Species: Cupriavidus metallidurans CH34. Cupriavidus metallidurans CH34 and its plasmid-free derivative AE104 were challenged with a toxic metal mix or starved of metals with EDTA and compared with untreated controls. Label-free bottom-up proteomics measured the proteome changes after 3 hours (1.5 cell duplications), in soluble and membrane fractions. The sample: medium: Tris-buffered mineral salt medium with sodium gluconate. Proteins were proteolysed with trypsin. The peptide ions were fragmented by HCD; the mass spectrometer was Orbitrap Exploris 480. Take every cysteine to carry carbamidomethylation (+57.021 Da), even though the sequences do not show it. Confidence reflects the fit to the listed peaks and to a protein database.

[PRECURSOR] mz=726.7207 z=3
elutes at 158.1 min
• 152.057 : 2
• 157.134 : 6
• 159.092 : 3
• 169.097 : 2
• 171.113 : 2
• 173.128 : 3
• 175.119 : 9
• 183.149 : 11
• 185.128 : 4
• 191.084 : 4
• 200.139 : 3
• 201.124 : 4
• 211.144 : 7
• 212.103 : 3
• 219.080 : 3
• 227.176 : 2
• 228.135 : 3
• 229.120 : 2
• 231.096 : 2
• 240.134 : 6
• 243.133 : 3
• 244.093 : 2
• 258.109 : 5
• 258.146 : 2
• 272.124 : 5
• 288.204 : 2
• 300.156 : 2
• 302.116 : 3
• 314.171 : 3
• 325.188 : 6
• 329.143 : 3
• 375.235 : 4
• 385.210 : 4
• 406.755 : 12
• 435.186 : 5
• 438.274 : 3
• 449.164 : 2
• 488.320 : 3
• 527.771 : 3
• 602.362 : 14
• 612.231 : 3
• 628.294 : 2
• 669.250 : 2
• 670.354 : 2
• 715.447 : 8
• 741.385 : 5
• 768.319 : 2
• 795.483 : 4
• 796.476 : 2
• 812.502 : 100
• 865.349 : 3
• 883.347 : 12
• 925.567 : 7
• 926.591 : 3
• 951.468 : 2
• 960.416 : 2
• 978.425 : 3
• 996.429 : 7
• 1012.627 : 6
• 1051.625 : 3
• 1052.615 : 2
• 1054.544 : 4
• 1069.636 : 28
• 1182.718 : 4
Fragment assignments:
- 175.119: y1
- 288.204: y2
- 375.235: y3
- 488.320: y4
- 602.362: y5
- 715.447: y6
- 812.502: y7
- 406.755: y7^2
- 925.567: y8
- 1012.627: y9
- 1069.636: y10
- 1182.718: y11
- 219.080: b2
- 449.164: b4
- 612.231: b5
- 669.250: b6
- 768.319: b7
- 883.347: b8
- 996.429: b9
- 795.483: y7-NH3
- 1051.625: y10-H2O
- 1052.615: y10-NH3
- 302.116: b3-H2O
- 865.349: b8-H2O
- 978.425: b9-H2O
- 191.084: a2
- 171.113: int(LG)
- 173.128: int(SL-CO)
- 183.149: int(LP-CO)
- 200.139: int(LN-CO)
- 201.124: int(SL)
- 211.144: int(LP)
- 227.176: int(LL)
- 228.135: int(LN)
- 229.120: int(DL)
- 231.096: int(TE)
- 240.134: int(LGS-H2O)
- 258.146: int(LGS)
- 272.124: int(GVD)
- 325.188: int(PLN)
- 385.210: int(GVDL)
- 435.186: int(YGVD)
- 438.274: int(LPLN)
Putative IDs:
- MSTEYGVDLLGSLPLNLSIR: very high, 99%
Modifications: none | Calculated mass: 2177.1402 Da | Bonds covered: 17 of 19 | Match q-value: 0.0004 | From protein: Iron-sulfur cluster carrier protein (mrp, Q1LJN6) | Protein positions: 291-310 | Residues the ladder does not order: M1-S2, T3-E4